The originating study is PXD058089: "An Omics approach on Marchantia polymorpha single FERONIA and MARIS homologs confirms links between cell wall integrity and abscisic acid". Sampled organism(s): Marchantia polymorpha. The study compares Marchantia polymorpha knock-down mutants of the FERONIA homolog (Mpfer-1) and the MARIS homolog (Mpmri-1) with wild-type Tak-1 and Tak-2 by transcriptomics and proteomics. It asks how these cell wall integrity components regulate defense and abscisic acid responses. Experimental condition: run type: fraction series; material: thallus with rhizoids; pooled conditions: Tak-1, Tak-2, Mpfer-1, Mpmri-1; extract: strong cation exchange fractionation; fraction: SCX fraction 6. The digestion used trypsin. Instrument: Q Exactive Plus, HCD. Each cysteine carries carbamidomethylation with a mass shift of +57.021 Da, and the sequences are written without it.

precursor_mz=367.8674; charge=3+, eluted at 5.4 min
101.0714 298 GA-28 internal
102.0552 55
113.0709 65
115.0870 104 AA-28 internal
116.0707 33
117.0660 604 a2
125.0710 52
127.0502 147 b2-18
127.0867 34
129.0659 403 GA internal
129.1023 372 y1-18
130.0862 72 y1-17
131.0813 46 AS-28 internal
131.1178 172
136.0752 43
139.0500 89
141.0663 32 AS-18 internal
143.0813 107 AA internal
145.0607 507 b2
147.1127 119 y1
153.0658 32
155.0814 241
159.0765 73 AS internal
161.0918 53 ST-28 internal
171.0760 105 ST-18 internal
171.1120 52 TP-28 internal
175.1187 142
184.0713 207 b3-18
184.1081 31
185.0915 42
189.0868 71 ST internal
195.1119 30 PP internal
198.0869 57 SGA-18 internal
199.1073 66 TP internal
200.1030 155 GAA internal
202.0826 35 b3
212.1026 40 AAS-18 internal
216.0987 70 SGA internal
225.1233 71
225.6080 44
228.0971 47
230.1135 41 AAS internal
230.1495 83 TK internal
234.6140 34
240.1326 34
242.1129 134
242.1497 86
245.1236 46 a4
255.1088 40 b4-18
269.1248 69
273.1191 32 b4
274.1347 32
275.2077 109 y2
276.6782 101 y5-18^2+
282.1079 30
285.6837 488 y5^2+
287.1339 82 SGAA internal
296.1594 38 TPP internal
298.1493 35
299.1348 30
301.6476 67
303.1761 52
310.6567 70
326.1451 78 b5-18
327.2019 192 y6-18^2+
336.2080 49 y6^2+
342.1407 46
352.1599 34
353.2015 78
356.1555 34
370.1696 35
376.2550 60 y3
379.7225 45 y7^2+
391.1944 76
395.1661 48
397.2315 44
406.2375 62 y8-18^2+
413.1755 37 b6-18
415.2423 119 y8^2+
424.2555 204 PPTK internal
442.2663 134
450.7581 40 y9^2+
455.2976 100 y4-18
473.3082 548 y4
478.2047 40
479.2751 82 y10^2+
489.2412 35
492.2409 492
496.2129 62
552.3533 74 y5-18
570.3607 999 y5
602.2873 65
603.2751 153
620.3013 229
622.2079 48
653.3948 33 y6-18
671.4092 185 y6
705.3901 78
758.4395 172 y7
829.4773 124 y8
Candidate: GSGAASTPPTKK, probability 0.99
Theoretical neutral mass: 1100.5826 Da
Bond coverage: 10 of 11
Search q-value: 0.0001
Order not shown by the fragments: G1-S2